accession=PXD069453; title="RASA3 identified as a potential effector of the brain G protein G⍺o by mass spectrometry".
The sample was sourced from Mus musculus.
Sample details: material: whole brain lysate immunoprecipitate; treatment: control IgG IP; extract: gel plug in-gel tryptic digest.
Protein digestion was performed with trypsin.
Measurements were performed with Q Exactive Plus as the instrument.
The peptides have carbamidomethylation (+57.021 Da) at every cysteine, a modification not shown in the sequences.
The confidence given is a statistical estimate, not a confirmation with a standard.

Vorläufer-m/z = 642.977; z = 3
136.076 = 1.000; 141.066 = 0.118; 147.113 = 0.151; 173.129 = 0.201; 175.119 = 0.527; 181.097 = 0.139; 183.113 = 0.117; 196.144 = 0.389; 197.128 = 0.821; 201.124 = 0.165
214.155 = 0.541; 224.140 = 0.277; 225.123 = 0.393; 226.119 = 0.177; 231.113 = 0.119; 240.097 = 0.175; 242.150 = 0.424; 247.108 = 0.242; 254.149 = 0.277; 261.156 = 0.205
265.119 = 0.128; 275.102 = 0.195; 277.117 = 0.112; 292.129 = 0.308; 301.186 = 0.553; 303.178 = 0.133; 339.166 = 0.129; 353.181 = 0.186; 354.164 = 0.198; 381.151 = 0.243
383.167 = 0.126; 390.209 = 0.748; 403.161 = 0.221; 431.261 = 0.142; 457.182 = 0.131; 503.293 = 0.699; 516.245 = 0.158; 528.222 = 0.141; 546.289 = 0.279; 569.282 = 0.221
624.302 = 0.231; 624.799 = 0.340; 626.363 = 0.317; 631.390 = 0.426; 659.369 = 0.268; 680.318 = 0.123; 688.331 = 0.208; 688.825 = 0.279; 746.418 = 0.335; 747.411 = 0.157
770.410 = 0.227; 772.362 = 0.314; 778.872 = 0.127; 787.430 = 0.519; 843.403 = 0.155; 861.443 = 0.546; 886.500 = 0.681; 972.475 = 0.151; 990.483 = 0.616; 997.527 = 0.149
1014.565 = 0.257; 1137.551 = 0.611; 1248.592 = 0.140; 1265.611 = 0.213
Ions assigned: 175.119: y1, 303.178: y2, 390.209: y3, 503.293: y4, 631.390: y5, 746.418: y6, 861.443: y7, 990.483: y8, 1137.551: y9, 569.282: y9++, 1265.611: y10, 778.872: y12++, 242.150: b2, 972.475: y8-H2O, 1248.592: y10-NH3, 624.302: y10-H2O++, 624.799: y10-NH3++, 688.331: y11-H2O++, 688.825: y11-NH3++, 224.140: b2-H2O, 225.123: b2-NH3, 353.181: b3-H2O, 354.164: b3-NH3, 516.245: b4-H2O, 772.362: b6-H2O, 214.155: a2, 173.129: int(LS-CO), 183.113: int(LS-H2O), 201.124: int(LS), 277.117: int(FE), 292.129: int(YQ), 136.076: immonium Y
First choice: QLEYQQFEDDKLSQR (prob. 0.99)
Mods: none
Intensity explained: 58%
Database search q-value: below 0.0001